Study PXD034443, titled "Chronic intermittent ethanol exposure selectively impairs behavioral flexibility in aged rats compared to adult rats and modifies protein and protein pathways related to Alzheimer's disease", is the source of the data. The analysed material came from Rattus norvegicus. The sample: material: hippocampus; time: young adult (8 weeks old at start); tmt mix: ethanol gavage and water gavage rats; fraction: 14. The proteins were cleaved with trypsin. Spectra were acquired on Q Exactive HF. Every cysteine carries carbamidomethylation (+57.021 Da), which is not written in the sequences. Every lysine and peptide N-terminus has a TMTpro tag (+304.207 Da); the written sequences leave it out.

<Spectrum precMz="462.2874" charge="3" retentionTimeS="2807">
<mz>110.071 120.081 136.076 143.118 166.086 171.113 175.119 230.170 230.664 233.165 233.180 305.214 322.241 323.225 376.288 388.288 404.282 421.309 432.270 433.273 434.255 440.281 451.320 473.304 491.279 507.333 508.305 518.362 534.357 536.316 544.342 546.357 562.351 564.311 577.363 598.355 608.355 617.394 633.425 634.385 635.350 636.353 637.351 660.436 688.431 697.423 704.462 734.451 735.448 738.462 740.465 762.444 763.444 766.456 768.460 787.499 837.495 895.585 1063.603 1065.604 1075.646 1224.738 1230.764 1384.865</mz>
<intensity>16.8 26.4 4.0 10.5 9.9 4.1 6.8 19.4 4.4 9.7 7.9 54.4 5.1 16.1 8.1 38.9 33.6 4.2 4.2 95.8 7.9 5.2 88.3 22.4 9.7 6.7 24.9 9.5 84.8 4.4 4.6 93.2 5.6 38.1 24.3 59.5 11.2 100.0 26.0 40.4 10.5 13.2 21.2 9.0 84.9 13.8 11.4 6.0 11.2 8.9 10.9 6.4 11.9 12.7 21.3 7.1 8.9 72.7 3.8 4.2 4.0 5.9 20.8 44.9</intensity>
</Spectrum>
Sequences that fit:
#1 QIAAVM(ox)K, firm
Error: -0.1 ppm; Explained intensity: 52%; Backbone bonds with an ion: 6 of 6; Protein match: Aspartate aminotransferase, cytoplasmic (Got1, P13221); Species: Rattus norvegicus; Neutral mass: 1383.840 Da; Order taken from the database: none
Ions assigned: {"whole tag": 305.214, "b1": 433.273, "y1": 451.320, "a2": 518.362, "y2-CH4SO": 534.357, "b2": 546.357, "y2": 598.355, "b3": 617.394, "y3-CH4SO": 633.425, "a4": 660.436, "b4": 688.431, "y3": 697.423, "y4-CH4SO": 704.462, "y4": 768.460, "b5": 787.499}